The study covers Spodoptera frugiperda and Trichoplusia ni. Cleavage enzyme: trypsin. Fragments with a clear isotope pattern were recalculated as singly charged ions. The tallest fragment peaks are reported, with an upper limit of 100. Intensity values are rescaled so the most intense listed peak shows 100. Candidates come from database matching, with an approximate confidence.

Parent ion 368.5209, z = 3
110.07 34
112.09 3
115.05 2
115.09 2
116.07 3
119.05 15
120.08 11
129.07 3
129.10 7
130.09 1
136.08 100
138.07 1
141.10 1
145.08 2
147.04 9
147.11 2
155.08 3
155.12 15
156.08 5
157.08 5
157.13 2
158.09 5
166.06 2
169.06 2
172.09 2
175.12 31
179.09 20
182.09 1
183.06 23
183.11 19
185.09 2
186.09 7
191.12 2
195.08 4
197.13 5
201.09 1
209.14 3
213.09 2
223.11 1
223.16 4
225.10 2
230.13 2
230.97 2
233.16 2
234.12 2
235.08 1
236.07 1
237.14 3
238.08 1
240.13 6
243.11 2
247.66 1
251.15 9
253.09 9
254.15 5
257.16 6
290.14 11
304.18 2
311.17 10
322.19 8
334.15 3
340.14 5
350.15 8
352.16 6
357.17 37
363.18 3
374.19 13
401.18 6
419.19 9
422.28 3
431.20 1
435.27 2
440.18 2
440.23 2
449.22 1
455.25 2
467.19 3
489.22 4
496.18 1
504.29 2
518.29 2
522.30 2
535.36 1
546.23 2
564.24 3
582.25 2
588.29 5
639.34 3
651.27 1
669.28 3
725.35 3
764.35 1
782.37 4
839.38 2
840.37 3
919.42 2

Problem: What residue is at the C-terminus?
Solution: Arginine, written R.

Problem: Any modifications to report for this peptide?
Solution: None.

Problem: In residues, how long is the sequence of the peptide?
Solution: It contains 9 residues.

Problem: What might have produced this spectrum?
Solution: ALHLSYEDR, 0.99

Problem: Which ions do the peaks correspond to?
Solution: imm Y at 136.08; imm H at 110.07; y1 at 175.12; y2 at 290.14; y3 at 419.19; b3 at 322.19; y3-H2O at 401.18; y1-NH3 at 158.09; y6 at 782.37; imm R-NH3 at 112.09; y5 at 669.28; y4-H2O at 564.24; a2 at 157.13; b5 at 522.30; y4 at 582.25; b3-H2O at 304.18; b5-H2O at 504.29; b4 at 435.27; y7 at 919.42; y5-H2O at 651.27; y3-H2O²⁺ at 201.09; y6-H2O at 764.35

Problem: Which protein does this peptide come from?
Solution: SFRICE_001654 (SFRICE_001654, A0A2H1VIE7, Spodoptera frugiperda), residues 54 to 62; number of other genes with the same peptide: 2.

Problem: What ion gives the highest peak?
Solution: The peak at m/z 136.08 is imm Y: the immonium ion of tyrosine.

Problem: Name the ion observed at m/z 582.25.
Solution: Assignment for m/z 582.25: y4, i.e. the last 4 residues (YEDR), charge 1+.

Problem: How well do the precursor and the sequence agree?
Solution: theoretical_mz=368.5209; error=+0.1 ppm.